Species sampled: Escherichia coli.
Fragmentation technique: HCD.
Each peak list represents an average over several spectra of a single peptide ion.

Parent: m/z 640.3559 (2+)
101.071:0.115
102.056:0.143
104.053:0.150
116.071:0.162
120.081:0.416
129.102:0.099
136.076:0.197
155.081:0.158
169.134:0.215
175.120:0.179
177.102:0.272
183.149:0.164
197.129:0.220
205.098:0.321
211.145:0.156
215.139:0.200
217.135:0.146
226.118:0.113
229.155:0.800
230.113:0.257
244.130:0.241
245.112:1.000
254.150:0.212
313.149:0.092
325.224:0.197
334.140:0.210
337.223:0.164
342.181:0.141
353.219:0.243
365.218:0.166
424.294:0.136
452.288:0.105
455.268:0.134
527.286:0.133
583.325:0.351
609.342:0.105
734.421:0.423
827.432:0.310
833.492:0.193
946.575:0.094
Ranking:
- GFELVGIEFIR (confident, 99%)
PTMs: none
Formula: C61H94N14O16
Intensity explained: 28%
Bonds covered: 5 of 10
Residues whose order the peaks leave open: G1-F2, G6-I10
Fragment matches:
imm(E) 102.056
imm(F) 120.081
y1 175.120
a2 177.102
b2 205.098
b3 334.140
y6 734.421
b8-H2O 827.432
y7 833.492
y8 946.575